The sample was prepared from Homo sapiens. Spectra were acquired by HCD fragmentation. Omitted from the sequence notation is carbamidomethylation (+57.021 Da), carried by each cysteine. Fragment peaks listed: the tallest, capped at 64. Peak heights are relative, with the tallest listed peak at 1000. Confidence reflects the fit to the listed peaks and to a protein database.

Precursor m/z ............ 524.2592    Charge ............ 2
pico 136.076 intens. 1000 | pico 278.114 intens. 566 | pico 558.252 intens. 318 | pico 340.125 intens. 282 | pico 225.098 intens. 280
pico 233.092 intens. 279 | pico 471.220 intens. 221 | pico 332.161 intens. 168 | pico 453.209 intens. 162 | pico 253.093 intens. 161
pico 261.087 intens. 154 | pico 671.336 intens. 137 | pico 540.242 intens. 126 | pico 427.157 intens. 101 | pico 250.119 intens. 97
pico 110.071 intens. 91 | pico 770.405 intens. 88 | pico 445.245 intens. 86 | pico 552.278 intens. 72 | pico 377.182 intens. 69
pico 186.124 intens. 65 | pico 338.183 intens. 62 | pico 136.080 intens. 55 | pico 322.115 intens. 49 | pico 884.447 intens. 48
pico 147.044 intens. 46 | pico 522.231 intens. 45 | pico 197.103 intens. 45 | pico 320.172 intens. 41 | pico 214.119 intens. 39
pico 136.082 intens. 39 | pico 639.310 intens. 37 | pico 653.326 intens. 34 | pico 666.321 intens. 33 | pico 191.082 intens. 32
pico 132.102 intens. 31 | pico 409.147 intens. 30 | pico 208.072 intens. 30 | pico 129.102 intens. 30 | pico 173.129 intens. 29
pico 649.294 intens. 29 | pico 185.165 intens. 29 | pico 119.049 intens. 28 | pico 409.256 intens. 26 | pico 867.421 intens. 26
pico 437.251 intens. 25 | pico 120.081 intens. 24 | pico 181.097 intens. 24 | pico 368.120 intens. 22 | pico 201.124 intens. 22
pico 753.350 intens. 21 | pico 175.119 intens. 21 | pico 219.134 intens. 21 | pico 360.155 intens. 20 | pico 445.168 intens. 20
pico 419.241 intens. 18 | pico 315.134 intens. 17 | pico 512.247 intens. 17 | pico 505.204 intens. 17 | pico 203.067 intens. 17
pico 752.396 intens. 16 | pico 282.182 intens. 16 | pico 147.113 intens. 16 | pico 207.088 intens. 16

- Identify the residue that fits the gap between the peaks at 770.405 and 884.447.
  The two peaks differ by 114.042; this matches asparagine (N), residue mass 114.043.

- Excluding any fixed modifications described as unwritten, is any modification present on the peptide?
  None.

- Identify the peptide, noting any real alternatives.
  YNVISHDSI - 99%

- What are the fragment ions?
  110.071: immonium H | 132.102: y1 | 136.076: immonium Y | 186.124: int(NV-28) | 197.103: int(SH-28) | 201.124: y2-18 | 203.067: int(DS) | 207.088: int(SH-18) | 214.119: int(NV) | 219.134: y2 | 225.098: int(SH) | 250.119: a2 | 253.093: int(HD) | 261.087: b2-17 | 278.114: b2 | 320.172: int(ISH-18) | 322.115: int(SHD-18) | 338.183: int(ISH) | 340.125: int(SHD) | 360.155: b3-17 | 377.182: b3 | 427.157: int(SHDS) | 437.251: int(VISH) | 453.209: y4-18 | 471.220: y4 | 540.242: y5-18 | 558.252: y5 | 653.326: y6-18 | 671.336: y6 | 752.396: y7-18 | 770.405: y7 | 867.421: y8-17 | 884.447: y8